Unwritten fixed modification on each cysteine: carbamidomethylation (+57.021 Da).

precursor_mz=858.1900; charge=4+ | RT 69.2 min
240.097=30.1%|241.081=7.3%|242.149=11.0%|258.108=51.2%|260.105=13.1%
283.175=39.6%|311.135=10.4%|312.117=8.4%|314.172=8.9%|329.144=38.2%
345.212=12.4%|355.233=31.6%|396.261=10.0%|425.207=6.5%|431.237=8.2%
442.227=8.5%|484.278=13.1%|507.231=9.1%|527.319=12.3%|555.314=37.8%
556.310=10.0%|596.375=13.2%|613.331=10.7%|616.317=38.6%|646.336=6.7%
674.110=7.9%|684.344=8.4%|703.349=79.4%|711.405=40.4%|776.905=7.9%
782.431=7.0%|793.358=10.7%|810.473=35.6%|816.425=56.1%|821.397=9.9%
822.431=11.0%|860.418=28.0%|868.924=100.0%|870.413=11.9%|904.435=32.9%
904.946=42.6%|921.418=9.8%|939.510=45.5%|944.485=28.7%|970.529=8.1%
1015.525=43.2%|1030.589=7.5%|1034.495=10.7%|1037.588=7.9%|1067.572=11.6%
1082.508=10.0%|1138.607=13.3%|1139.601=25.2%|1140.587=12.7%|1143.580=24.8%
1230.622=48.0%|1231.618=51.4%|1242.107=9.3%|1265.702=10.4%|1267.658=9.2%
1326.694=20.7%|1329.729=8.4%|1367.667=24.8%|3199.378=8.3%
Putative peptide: LLQEAPGKLSLDVEQ(deam)APSGQHSQAQLSGQQQR - leaning / LLQEAPGKLSLDVEQAPSGQHSQAQLSGQQQR as its M+1 isotope - doubtful
A deamidated peptide is hard to tell from a heavier isotope of the unmodified one.
Measured neutral mass: 3428.731 Da
Identified fragments for the leading candidate: [(240.10, "int QE-18"), (242.15, "int LQ"), (258.11, "int QE"), (283.18, "int PGK"), (311.14, "int QEA-18"), (329.14, "int QEA"), (355.23, "b3"), (396.26, "int PGKL"), (431.24, "y3"), (442.23, "int LQEA"), (484.28, "b4"), (507.23, "int PSGQH"), (527.32, "a5"), (555.31, "b5"), (596.38, "int PGKLSL"), (616.32, "y5"), (684.34, "y12(2+)"), (703.35, "y6"), (816.43, "y7"), (860.42, "y16-17(2+)"), (868.92, "y16(2+)"), (904.44, "y17(2+)"), (939.51, "b18(2+)"), (944.49, "y8"), (1015.53, "y9"), (1037.59, "b10"), (1143.58, "y10"), (1230.62, "y11"), (1231.62, "y11+i"), (1265.70, "b12"), (1367.67, "y12")]

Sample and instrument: Material from Homo sapiens was analysed. Sample details: material: cultured cells; fraction: HILIC fraction 14. Proteolytic enzyme: trypsin. The fragments were produced by HCD.